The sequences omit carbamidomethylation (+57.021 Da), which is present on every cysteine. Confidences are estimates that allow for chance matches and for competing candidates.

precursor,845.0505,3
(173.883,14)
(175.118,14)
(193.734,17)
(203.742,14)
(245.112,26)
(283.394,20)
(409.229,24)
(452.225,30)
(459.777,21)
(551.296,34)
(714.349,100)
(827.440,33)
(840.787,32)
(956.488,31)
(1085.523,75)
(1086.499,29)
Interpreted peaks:
m/z 175.118: y1
m/z 452.225: y3
m/z 551.296: y4
m/z 714.349: y5
m/z 827.440: y6
m/z 956.488: y7
m/z 1085.523: y8
First choice: SSSSYTESVEDYIEEIYVNYR
Chance of being right: 0.90
Chemical formula: C111H161N25O43
Share of listed intensity explained: 62%
Backbone bonds with an ion: 7 of 20
From protein: Iron dependent repressor DNA binding domain protein (HMP0721_0939, E6MG06)
Organism: Pseudoramibacter alactolyticus
Observed mass: 2532.130 Da

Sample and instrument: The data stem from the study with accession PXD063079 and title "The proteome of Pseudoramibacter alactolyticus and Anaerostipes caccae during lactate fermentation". The study covers Anaerostipes caccae and Pseudoramibacter alactolyticus. Experimental condition: material: cells; time: mid-exponential phase. Proteins were cut into peptides with trypsin. For these measurements the instrument was Q Exactive and fragmentation was done by HCD.